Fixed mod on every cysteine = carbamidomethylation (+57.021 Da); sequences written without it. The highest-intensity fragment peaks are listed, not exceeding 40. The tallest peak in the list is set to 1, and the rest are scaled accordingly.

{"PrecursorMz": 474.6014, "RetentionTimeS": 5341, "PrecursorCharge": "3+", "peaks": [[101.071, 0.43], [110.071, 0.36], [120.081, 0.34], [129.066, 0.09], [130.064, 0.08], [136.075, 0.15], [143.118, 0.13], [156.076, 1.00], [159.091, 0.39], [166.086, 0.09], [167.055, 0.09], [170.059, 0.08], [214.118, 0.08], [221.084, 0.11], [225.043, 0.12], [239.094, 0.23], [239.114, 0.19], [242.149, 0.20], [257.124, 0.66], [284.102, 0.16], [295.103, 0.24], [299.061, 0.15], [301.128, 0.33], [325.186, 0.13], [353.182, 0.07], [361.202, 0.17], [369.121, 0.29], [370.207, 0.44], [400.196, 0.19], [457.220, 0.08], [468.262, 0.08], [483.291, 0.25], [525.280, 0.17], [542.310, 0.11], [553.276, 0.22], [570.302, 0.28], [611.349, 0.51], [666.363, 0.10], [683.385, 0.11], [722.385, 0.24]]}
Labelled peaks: 156.076 -> y1; 257.124 -> y2; 129.066 -> y2++; 370.207 -> y3; 483.291 -> y4; 242.149 -> y4++; 611.349 -> y6; 301.128 -> b2; 400.196 -> b3; 570.302 -> b5; 683.385 -> b6; 239.114 -> y2-H2O; 722.385 -> y7-NH3; 361.202 -> y7-H2O++; 284.102 -> b2-NH3; 553.276 -> b5-NH3; 666.363 -> b6-NH3; 542.310 -> a5; 214.118 -> int(NV); 101.071 -> imm(Q); 110.071 -> imm(H); 159.091 -> imm(W)
Peptide call: WNVLGLQGALLTH, near certain
Modifications: none
Chemical formula: C66H104N18O17
Mass error: -0.2 ppm

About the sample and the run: organism=Homo sapiens. Experimental condition: extract: whole proteome; method: triplex SILAC (light/medium/heavy), basic reversed-phase fractionation, Q Exactive; silac mix: light lenalidomide 1 uM, medium lenalidomide 10 uM, heavy DMSO; fraction: 07. Fragment ions were generated by HCD.